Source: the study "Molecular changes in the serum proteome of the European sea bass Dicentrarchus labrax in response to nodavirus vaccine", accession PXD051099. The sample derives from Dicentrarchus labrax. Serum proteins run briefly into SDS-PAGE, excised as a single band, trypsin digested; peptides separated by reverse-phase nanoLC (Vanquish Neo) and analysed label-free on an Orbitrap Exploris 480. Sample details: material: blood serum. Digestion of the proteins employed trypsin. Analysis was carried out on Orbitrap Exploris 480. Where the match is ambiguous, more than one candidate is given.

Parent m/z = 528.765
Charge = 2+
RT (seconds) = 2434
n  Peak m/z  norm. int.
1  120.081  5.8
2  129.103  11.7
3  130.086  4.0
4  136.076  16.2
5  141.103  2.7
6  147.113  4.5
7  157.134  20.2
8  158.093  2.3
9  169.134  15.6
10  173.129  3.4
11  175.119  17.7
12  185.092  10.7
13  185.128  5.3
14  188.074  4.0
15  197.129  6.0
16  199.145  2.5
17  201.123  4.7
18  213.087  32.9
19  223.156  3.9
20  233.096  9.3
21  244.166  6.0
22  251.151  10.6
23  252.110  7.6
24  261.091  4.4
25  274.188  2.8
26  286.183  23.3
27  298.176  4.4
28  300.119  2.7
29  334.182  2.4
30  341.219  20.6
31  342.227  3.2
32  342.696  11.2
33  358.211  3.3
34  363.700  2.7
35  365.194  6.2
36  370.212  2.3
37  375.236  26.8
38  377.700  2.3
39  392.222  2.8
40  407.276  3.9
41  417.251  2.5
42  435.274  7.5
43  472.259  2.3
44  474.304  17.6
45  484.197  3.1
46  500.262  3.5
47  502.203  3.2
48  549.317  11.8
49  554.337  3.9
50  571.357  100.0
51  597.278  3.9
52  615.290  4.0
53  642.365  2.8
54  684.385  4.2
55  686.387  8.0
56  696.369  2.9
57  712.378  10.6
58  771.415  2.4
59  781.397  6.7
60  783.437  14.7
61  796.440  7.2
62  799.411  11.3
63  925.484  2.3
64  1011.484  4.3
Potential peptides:
1. MEGPGLMPPK, probability 90%
Chemical formula: C46H77N11O13S2; Calculated monoisotopic mass: 1055.5144 Da; Explained intensity: 14%; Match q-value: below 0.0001; Taxon: Dicentrarchus labrax; Neutral mass: 1055.515 Da
Matched peaks:
* 129.103 = y1-H2O
* 130.086 = y1-NH3
* 147.113 = y1
* 233.096 = a2
* 244.166 = y2
* 261.091 = b2
* 341.219 = y3
* 370.212 = y7++
* 472.259 = y4
* 642.365 = y6
* 796.440 = y8
* 925.484 = y9